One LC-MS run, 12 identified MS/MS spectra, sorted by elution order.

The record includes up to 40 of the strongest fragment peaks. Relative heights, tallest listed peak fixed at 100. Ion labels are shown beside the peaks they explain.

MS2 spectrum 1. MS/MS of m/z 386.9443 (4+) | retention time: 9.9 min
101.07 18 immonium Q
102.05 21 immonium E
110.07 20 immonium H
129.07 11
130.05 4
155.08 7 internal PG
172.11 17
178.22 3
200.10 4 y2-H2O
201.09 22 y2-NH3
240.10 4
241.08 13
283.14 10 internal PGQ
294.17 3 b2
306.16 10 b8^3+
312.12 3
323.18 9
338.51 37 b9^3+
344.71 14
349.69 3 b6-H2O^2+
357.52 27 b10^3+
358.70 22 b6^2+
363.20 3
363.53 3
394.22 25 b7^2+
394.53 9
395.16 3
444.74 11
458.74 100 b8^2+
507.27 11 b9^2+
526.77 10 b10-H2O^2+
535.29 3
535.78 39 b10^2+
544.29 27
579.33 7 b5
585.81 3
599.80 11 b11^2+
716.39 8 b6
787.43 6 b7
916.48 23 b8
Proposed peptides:
* RHLATHAEPGQEQA	firm
Precursor error: -0.7 ppm | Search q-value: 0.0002 | Order not fixed by the main ion series: R1-H2, L3-T5, E12-A14

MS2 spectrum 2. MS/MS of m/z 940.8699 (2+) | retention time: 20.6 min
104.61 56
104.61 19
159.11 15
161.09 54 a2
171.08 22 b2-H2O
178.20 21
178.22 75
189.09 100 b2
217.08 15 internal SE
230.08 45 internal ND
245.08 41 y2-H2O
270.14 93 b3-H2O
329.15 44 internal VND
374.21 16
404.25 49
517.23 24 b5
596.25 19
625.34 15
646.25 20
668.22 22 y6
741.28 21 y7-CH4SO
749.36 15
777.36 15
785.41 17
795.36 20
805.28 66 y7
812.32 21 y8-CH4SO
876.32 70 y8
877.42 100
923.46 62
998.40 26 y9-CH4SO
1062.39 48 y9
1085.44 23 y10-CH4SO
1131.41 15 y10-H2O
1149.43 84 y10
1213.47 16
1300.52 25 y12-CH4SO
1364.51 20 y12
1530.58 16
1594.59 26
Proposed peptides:
* TSVNDSQSWAHNM(+15.99)GSED	good
Precursor error: -1.4 ppm | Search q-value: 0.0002 | Order not fixed by the main ion series: T1-S2, V3-D5, S6-Q7, N12-D17

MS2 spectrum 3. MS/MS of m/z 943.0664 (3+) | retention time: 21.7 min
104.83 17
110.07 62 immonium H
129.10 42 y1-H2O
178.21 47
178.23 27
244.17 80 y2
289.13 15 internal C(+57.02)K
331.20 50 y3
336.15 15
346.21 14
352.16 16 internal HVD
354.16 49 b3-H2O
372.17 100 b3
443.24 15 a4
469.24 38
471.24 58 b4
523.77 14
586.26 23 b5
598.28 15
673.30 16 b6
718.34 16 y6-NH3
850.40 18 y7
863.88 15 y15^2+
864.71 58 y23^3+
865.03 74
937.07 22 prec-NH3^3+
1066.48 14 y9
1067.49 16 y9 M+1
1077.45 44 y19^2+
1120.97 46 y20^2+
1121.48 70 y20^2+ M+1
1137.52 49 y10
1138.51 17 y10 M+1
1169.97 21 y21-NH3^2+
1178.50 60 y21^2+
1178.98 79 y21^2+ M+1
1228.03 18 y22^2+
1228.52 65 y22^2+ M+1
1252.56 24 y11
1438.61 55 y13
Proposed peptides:
* FSHVDSPNSEC(+57.02)KGEDATDDQFESPK isolated at M+1	good
Order not fixed by the main ion series: F1-S2, P7-E10, C11-K12, G13-E14, T17-D18, D19-E22, P24-K25

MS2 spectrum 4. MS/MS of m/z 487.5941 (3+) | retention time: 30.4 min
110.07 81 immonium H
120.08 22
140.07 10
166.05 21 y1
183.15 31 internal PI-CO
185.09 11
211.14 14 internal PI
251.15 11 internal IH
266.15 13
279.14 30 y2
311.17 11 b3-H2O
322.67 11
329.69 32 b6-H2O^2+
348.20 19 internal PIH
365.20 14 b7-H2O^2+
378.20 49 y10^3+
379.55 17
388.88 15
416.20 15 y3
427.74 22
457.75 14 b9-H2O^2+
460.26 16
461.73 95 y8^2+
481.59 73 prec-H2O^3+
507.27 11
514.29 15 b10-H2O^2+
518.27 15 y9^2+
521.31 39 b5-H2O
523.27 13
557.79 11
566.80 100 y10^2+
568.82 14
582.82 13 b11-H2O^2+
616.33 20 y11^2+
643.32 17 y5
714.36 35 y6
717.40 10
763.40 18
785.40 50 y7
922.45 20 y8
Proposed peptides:
* QTVPIHAANLHIM(+15.99)	firm
Precursor error: -0.1 ppm | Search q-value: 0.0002 | Order not fixed by the main ion series: Q1-T2, N9-L10

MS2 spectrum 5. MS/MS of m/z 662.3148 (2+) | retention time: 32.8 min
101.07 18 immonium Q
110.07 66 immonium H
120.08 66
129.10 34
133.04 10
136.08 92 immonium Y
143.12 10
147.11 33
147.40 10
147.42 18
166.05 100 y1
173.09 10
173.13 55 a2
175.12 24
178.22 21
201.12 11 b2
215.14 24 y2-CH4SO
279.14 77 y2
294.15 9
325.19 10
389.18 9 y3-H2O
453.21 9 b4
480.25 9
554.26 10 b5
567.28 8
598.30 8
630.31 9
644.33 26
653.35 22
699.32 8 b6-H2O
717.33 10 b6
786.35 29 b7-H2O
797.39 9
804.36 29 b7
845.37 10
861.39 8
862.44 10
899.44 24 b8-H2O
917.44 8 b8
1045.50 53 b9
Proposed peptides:
* LSHDTYSLQLM(+15.99)	firm
Precursor error: -2.0 ppm | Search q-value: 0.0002 | Order not fixed by the main ion series: L1-S2, H3-D4

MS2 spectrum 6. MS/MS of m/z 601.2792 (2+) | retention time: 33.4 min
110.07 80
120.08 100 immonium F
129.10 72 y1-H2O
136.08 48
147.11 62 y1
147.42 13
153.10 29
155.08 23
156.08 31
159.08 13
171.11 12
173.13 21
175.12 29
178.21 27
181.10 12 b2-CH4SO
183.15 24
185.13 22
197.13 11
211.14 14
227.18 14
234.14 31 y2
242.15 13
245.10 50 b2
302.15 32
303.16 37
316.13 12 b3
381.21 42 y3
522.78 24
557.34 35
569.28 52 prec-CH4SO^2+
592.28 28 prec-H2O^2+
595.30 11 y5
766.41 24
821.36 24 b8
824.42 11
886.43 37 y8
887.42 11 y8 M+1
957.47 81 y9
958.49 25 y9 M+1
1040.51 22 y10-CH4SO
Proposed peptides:
* PM(+15.99)ASGFVDFSK	firm
Precursor error: -3.9 ppm | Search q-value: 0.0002 | Order not fixed by the main ion series: P1-M2, S4-F6, V7-D8

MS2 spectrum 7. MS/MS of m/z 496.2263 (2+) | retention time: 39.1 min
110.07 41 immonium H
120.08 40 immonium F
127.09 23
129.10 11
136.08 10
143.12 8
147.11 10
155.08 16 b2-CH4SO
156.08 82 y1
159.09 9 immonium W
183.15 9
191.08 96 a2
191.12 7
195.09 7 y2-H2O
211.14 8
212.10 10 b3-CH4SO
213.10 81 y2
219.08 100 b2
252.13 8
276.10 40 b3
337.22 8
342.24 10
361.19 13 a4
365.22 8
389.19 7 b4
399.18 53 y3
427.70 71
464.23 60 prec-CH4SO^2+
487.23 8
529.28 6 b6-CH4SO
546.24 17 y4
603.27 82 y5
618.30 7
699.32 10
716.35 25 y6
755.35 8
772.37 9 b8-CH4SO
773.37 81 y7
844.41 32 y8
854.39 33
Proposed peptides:
* M(+15.99)AGLGFWGH	firm
Precursor error: -0.1 ppm | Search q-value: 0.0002 | Order not fixed by the main ion series: none

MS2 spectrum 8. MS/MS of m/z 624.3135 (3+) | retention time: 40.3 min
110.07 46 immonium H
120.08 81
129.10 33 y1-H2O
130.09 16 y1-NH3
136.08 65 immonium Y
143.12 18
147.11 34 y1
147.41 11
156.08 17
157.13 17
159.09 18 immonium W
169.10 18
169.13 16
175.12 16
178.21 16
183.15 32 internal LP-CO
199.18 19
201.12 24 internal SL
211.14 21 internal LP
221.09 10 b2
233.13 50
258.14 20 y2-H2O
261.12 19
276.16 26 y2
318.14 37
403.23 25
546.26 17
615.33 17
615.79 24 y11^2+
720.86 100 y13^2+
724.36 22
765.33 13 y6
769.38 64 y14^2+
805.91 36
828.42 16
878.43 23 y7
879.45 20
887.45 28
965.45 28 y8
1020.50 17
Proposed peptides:
* YGLPPLAGHSLSWTDEK	firm
Precursor error: -4.0 ppm | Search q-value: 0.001 | Order not fixed by the main ion series: Y1-G2, P5-L6, A7-H9, S12-D15

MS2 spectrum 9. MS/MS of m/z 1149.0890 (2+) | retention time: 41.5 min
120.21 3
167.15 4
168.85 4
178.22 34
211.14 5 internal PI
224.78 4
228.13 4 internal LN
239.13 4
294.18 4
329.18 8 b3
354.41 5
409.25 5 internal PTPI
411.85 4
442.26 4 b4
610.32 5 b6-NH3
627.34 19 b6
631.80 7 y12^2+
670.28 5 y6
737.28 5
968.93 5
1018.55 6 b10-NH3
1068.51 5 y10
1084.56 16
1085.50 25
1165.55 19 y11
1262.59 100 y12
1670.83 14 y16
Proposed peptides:
* TLNLNAPTPIPPPITSHAGQEE	good
Precursor error: -2.8 ppm | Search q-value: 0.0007 | Order not fixed by the main ion series: T1-N3, N5-A6, P7-I10, P13-S16, H17-E22

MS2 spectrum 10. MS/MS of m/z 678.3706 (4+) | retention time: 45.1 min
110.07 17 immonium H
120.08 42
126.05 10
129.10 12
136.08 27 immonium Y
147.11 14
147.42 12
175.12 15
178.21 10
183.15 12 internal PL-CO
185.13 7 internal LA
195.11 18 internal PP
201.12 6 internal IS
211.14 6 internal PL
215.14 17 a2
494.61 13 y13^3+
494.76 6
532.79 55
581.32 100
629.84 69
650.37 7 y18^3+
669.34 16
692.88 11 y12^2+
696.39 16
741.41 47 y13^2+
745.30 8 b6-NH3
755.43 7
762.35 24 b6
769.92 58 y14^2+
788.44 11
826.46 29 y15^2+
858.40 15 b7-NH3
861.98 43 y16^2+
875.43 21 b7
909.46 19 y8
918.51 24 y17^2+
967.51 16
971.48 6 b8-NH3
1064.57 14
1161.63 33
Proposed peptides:
* LENYQNLLALGPPLHKPDVISHLE	good
Precursor error: +1.6 ppm | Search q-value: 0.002 | Order not fixed by the main ion series: L1-N6, P13-K16, P17-E24

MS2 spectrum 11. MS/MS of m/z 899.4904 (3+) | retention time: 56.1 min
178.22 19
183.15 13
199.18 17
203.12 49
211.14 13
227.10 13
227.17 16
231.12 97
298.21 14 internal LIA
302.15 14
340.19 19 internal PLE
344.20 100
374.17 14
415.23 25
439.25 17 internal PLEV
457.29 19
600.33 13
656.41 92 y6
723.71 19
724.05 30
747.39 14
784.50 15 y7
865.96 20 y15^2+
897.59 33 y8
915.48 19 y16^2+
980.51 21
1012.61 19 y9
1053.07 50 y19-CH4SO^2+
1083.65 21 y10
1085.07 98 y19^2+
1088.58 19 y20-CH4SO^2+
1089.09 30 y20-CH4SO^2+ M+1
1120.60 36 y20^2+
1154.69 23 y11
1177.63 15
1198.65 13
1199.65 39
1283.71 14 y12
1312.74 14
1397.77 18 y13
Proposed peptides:
* VQ(+0.98)LIAPLEVM(+15.99)WNEAADLKPLALSR isolated at M+2	good
* VQLIAPLEVM(+15.99)WNEAADLKPLALSR isolated at M+3	speculative
The extra dalton could be deamidation or an isotope peak.
Order not fixed by the main ion series: V1-I4, P6-E8, M10-W11, P19-R24

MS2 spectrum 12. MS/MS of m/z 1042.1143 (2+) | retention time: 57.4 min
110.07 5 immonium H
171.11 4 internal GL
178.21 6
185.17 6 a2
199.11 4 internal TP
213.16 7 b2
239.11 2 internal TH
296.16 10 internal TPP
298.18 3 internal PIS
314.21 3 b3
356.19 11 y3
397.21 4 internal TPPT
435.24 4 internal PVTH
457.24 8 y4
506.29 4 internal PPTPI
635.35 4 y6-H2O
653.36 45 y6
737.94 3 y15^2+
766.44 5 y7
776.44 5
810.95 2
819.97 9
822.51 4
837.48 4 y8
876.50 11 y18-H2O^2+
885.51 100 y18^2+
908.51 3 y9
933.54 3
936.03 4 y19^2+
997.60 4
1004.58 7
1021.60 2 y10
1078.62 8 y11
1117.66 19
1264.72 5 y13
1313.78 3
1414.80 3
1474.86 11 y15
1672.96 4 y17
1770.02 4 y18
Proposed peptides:
* VITPPTPISVGLAAIPVTHSL	firm
Precursor error: +2.5 ppm | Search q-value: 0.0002 | Order not fixed by the main ion series: V1-I2, P5-T6, P7-I8, S9-V10, P16-V17, H19-L21

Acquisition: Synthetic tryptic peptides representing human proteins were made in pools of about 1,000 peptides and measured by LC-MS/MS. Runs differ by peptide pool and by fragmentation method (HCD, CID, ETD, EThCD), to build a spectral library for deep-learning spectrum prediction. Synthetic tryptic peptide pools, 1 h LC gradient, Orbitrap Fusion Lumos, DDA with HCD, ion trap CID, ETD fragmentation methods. The sample: run type: standard; material: synthetic tryptic peptide pool. The fragmentation method was HCD. The sample consists of synthetic peptides.